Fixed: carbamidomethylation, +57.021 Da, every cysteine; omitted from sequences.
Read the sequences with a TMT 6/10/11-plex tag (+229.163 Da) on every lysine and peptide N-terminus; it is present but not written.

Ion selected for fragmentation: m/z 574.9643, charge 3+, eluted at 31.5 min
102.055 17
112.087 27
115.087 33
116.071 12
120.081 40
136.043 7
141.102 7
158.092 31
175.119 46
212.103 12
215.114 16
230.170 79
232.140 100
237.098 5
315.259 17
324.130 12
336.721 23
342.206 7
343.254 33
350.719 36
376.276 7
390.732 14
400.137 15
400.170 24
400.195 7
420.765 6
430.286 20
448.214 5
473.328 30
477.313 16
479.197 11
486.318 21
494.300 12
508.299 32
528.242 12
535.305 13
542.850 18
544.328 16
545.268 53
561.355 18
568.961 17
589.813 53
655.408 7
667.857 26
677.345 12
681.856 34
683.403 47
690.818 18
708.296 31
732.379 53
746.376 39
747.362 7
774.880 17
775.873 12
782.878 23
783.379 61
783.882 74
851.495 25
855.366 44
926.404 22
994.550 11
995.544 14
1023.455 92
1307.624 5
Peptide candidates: {"LSNRPAFM[+31.9898]PSEGR": "fairly high, 90%"}
Modifications: dioxidation on M8 | Formula: C70[13C]4H120N21[15N]O23S | Error: -0.7 ppm | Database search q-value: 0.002 | Neutral mass: 1721.871 Da | Order taken from the database: none
Annotated peaks:
imm. E	102.055
imm. R-NH3	112.087
imm. F	120.081
y1-NH3	158.092
y1	175.119
y2-NH3	215.114
intact tag	230.170
y2	232.140
a1	315.259
b4-NH3++	342.206
b1	343.254
b4++	350.719
b5-NH3++	390.732
b2	430.286
y4	448.214
internal-PAFM[+31.9898]	479.197
b7++	508.299
y5-NH3	528.242
b3	544.328
y5	545.268
prec-H2O+++	568.961
b8++	589.813
b10++	681.856
b4-NH3	683.403
y12++	690.818
y6	708.296
b11++	746.376
b12++	774.880
b6-NH3	851.495
y7	855.366
y8	926.404
y9	1023.455

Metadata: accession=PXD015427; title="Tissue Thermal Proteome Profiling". In terms of species, the sample is from Rattus norvegicus. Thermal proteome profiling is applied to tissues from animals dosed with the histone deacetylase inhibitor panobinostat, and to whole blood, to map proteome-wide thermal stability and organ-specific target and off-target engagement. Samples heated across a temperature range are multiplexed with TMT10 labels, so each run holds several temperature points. Enzyme used for proteolysis: trypsin. Data were collected with HCD fragmentation on Q Exactive.